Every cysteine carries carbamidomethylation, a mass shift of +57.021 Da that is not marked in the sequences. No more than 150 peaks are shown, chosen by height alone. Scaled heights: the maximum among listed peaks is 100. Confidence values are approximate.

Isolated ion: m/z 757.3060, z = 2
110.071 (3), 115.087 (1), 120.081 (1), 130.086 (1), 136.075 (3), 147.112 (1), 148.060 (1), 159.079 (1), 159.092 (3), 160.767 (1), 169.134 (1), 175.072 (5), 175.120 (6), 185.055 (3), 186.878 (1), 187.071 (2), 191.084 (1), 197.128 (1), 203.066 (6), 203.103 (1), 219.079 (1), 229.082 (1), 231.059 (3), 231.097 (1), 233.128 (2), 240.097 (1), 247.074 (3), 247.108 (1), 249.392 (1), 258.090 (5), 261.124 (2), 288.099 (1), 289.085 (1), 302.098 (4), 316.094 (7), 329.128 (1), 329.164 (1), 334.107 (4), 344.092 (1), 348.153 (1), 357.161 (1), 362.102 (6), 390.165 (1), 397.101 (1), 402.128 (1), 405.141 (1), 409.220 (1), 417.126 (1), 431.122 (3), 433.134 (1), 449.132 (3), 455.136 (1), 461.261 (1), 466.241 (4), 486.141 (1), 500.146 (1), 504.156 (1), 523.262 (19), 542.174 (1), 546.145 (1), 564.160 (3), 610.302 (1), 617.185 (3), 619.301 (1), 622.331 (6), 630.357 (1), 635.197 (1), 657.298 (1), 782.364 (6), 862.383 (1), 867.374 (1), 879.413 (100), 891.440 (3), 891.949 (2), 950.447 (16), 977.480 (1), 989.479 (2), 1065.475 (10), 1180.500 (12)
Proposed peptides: {"DSMDDAPCVGGSFR": 0.99}
Theoretical neutral mass: 1512.5973 Da; Precursor error: +0.1 ppm; Taxon: Nematostella vectensis
Identified fragments: y8 879.41, y5 523.26, y9 950.45, y11 1180.50, y10 1065.48, b3-H2O 316.09, y1 175.12, y6 622.33, b2 203.07, internal MDD 362.10, y7 782.36, internal PC 258.09, a2 175.07, y4 466.24, internal DDA 302.10, b3 334.11, b2-H2O 185.06, b4-H2O 431.12, b4 449.13, b6-H2O 617.19, internal DD 231.06, b5 564.16, internal MD 247.07, internal DA 187.07, y3 409.22, internal SM 219.08, y8-NH3 862.38, b5-H2O 546.15, internal SM-CO 191.08, b6 635.20, internal PCV 357.16, immonium F 120.08, internal APC 329.13

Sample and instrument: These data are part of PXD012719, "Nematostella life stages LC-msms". The sample derives from Nematostella vectensis. The protease here was trypsin. The measurements were made on Q Exactive. Fragment peaks have been charge-reduced to 1+ wherever their charge could be determined.